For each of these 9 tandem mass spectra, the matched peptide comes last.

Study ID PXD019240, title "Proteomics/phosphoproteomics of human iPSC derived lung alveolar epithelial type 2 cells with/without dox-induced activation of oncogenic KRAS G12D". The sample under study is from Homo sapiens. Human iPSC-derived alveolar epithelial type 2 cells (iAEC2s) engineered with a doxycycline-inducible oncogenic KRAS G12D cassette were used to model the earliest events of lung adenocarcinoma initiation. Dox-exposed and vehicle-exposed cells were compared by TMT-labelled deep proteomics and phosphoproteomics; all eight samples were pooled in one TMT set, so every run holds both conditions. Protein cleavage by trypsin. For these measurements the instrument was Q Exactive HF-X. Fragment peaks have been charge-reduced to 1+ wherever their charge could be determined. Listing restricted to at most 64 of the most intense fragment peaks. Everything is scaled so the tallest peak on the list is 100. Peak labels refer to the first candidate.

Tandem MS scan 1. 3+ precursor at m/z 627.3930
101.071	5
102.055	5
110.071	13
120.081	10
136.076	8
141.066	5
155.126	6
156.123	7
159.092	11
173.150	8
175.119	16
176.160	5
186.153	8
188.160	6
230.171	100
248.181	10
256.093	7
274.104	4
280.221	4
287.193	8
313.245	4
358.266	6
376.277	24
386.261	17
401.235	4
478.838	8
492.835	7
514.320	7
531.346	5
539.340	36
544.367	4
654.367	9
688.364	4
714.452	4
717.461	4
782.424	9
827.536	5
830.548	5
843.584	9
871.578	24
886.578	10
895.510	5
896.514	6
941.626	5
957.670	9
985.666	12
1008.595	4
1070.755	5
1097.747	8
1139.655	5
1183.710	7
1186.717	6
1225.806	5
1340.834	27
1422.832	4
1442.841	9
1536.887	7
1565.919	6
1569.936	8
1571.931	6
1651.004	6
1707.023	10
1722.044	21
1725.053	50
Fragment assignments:
y1: 376.277
y2: 539.340
y3: 654.367
y4: 782.424
y5: 895.510
y6: 1008.595
b1: 287.193
b2: 386.261
b3: 514.320
b4: 871.578
b5++: 492.835
b6: 1097.747
b7: 1225.806
b8: 1340.834
a2: 358.266
a4: 843.584
imm. Q: 101.071
imm. Y: 136.076
tag ion: 230.171
y5 iso1: 896.514
Plausible peptides:
* [+229.1629]-GVQK[+229.1629]ILQDYK[+229.1629] selected as M+1, 0.99

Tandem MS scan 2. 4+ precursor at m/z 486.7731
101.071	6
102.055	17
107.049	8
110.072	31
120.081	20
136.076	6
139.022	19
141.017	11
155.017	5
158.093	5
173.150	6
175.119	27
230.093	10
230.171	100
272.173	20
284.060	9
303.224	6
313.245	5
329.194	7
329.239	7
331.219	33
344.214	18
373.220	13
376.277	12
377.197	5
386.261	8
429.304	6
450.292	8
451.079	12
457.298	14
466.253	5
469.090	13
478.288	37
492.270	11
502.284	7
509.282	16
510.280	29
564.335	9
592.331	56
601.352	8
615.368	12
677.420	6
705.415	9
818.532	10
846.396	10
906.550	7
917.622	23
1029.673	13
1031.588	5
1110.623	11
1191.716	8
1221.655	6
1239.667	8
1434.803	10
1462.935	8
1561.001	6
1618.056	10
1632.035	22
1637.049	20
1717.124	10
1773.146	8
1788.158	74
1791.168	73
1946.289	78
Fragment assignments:
y1: 175.119
y2: 272.173
y3: 373.220
y4: 510.280
y7: 1110.623
y8: 1239.667
b1: 331.219
b2: 478.288
b3: 592.331
b4: 705.415
b6: 1191.716
b8: 1434.803
y1-NH3: 158.093
y4-H2O: 492.270
y8-H2O: 1221.655
a1: 303.224
a2: 450.292
a3: 564.335
a4: 677.420
internal K[+229.1629]QN[+0.9840]: 601.352
internal EK[+229.1629]Q: 615.368
imm. Q: 101.071
imm. E: 102.055
imm. H: 110.072
imm. F: 120.081
tag ion: 230.171
Plausible peptides:
* [+229.1629]-TFNLEK[+229.1629]QN[+0.9840]HTPR, 0.90
* [+229.1629]-TFNLEK[+229.1629]Q[+0.9840]NHTPR, 0.10
These differ only in where the modification sits.

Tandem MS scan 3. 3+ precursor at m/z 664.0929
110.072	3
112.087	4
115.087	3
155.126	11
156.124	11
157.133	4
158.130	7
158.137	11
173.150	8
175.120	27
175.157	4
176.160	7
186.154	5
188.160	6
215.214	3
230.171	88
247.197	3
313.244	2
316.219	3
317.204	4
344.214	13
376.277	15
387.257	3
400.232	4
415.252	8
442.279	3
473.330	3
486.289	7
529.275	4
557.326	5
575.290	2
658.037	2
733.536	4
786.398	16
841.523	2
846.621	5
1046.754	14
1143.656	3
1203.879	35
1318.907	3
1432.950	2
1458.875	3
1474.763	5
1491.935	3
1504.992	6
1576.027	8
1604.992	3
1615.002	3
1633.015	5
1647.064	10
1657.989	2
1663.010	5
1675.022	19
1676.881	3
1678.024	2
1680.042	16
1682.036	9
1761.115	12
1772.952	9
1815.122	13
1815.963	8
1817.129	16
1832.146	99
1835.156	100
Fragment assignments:
y1: 376.277
y2: 733.536
y3: 846.621
y4: 1203.879
y5: 1318.907
y6: 1432.950
b1: 344.214
b2: 415.252
b3: 486.289
b4: 557.326
b6: 786.398
b7: 1143.656
a1: 316.219
a2: 387.257
tag ion: 230.171
Plausible peptides:
* [+229.1629]-NAAANDK[+229.1629]LK[+229.1629]K[+229.1629] selected as M+1, 0.99

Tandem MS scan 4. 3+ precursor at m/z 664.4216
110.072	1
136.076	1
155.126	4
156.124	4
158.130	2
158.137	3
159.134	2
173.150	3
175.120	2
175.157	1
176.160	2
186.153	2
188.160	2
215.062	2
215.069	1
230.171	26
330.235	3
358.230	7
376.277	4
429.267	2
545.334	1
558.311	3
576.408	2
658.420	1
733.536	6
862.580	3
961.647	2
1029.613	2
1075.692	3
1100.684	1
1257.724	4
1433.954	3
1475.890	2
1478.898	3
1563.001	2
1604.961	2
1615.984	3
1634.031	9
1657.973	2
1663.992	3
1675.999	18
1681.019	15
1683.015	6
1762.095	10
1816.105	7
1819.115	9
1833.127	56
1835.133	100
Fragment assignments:
y1: 376.277
y2: 733.536
y3: 862.580
y4: 961.647
y5: 1075.692
b1: 358.230
b2: 429.267
b3: 558.311
b5: 1029.613
b7: 1257.724
a1: 330.235
precursor-NH3+++: 658.420
tag ion: 230.171
Plausible peptides:
* [+229.1629]-QAEK[+229.1629]NVEK[+229.1629]K[+229.1629] selected as M+1, 0.90

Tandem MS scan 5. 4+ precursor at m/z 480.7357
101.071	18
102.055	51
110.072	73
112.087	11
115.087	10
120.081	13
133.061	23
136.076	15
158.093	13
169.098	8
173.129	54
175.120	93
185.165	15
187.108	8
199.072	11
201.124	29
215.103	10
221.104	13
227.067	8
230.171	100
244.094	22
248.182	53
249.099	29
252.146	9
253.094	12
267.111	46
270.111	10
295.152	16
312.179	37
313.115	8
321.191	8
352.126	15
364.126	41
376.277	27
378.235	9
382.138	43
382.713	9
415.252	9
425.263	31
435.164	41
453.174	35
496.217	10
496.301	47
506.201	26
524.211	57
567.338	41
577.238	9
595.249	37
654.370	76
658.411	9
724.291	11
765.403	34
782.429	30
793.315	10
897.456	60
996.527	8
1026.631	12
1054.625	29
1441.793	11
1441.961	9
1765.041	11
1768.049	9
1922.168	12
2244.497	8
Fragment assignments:
y1: 175.120
y2: 312.179
y3: 425.263
y4: 496.301
y5: 567.338
y6: 654.370
y7: 782.429
y8: 897.456
y9: 996.527
b2: 267.111
b3: 382.138
b4: 453.174
b5: 524.211
b6: 595.249
b7: 724.291
y1-NH3: 158.093
y2-NH3: 295.152
y7-NH3: 765.403
y7-H2O++: 382.713
b2-H2O: 249.099
b3-H2O: 364.126
b4-H2O: 435.164
b5-H2O: 506.201
b6-H2O: 577.238
b8-H2O: 793.315
a1: 102.055
a5: 496.217
internal SL-CO: 173.129
internal VD-CO: 187.108
internal SL: 201.124
internal VD: 215.103
internal DQ: 244.094
internal HD: 253.094
imm. Q: 101.071
imm. H: 110.072
imm. R-NH3: 112.087
Plausible peptides:
* EHDAAAESLVDQSAALHR, 0.99

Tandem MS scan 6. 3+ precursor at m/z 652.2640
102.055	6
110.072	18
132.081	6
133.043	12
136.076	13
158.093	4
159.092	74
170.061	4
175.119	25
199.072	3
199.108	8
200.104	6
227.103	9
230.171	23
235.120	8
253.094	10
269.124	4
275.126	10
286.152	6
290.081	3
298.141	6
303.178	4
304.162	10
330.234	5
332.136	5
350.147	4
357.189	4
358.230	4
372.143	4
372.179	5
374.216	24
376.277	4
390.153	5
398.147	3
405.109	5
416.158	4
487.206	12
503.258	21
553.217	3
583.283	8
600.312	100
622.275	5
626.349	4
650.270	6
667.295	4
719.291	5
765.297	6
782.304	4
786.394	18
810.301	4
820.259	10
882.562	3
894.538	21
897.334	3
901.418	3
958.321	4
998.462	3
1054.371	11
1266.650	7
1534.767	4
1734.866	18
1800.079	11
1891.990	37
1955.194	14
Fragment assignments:
y1: 175.119
y2: 303.178
y3: 374.216
y4: 503.258
y5: 600.312
y6: 786.394
y7: 901.418
b3: 350.147
b4: 487.206
b6: 765.297
b8: 1054.371
y1-NH3: 158.093
y2-NH3: 286.152
y3-NH3: 357.189
y5-NH3: 583.283
b3-H2O: 332.136
internal PE-CO: 199.108
internal AQ: 200.104
internal PE: 227.103
internal PH: 235.120
internal HD: 253.094
internal HH: 275.126
internal C[+57.0215]E: 290.081
internal PEA: 298.141
internal PHH: 372.179
internal HHD: 390.153
internal C[+57.0215]ED: 405.109
internal HDY: 416.158
internal HHDY: 553.217
internal PHHDY: 650.270
internal PHHDYC[+57.0215]: 810.301
imm. E: 102.055
imm. H: 110.072
imm. C(cam): 133.043
imm. Y: 136.076
imm. W: 159.092
Plausible peptides:
* DPHHDYC[+57.0215]EDWPEAQR, 0.98

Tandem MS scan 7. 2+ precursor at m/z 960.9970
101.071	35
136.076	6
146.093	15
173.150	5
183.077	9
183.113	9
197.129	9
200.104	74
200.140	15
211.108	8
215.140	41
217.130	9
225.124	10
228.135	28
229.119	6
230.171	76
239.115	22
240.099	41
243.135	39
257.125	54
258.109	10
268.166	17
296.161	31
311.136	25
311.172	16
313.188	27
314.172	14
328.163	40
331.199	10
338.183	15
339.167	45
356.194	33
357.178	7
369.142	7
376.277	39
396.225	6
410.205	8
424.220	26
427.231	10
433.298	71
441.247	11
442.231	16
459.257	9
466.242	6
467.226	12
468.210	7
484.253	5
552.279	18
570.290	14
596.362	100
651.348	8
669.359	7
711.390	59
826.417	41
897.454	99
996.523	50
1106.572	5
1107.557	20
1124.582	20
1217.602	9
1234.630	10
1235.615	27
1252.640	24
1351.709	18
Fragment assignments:
y1: 376.277
y2: 433.298
y3: 596.362
y4: 711.390
y5: 826.417
y6: 897.454
y7: 996.523
y8: 1124.582
y9: 1252.640
y10: 1351.709
b2: 243.135
b3: 314.172
b4: 442.231
b5: 570.290
b6: 669.359
y8-H2O: 1106.572
y8-NH3: 1107.557
y9-H2O: 1234.630
y9-NH3: 1235.615
b2-H2O: 225.124
b3-H2O: 296.161
b4-H2O: 424.220
b5-H2O: 552.279
b6-H2O: 651.348
a2: 215.140
internal AQ: 200.104
internal QV-CO: 200.140
internal QV: 228.135
internal QQ: 257.125
internal LAQ: 313.188
internal AQQ: 328.163
internal QQV: 356.194
internal AQQV: 427.231
internal LAQQ: 441.247
internal QQVQ: 484.253
imm. Q: 101.071
imm. Y: 136.076
tag ion: 230.171
Plausible peptides:
* ELAQQVQQVADDYGK[+229.1629], 0.99

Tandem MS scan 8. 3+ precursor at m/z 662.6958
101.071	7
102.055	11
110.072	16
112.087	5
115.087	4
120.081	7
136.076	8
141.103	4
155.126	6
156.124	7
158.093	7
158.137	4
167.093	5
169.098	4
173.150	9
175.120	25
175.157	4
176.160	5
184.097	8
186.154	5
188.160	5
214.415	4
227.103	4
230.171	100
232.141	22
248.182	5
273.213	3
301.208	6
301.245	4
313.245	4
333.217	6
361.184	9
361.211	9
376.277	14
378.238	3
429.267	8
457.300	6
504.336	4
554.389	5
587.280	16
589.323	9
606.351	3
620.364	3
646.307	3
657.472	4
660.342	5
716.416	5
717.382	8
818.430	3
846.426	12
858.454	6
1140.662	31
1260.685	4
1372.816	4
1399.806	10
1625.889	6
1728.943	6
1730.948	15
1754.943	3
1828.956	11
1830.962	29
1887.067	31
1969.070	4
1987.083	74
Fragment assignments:
y1: 175.120
y2: 232.141
y3: 361.184
y5: 587.280
y8: 1140.662
b1: 361.211
b2: 589.323
b3: 717.382
b4: 846.426
b7: 1399.806
b9: 1625.889
b10: 1754.943
y1-NH3: 158.093
a1: 333.217
a4: 818.430
internal PVK[+229.1629]: 554.389
imm. Q: 101.071
imm. E: 102.055
imm. R-NH3: 112.087
tag ion: 230.171
Plausible peptides:
* [+229.1629]-MK[+100.0160]QEPVK[+229.1629]PEEGR, 0.90

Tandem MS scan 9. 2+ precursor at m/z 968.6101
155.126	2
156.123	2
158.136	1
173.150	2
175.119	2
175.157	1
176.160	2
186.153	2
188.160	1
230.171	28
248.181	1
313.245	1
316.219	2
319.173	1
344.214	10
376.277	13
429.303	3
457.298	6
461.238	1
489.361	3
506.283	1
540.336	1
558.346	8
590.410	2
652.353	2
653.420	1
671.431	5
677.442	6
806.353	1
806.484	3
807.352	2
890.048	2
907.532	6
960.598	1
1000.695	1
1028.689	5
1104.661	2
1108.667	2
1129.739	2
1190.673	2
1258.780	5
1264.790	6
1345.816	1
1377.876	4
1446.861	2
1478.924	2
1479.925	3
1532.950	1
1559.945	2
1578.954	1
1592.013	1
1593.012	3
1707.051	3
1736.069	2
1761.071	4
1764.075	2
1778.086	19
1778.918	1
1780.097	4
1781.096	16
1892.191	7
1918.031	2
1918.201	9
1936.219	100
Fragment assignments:
y1: 376.277
y2: 489.361
y3: 590.410
y4: 677.442
y5: 806.484
y6: 907.532
y7: 1264.790
y8: 1377.876
y9: 1478.924
y10: 1592.013
b1: 344.214
b2: 457.298
b3: 558.346
b4: 671.431
b5: 1028.689
b6: 1129.739
b7: 1258.780
b8: 1345.816
b9: 1446.861
b10: 1559.945
b3-H2O: 540.336
b4-H2O: 653.420
a1: 316.219
a2: 429.303
a5: 1000.695
tag ion: 230.171
y9 iso1: 1479.925
y10 iso1: 1593.012
Plausible peptides:
* [+229.1629]-NLTIK[+229.1629]TESTLK[+229.1629] selected as M+1, 0.99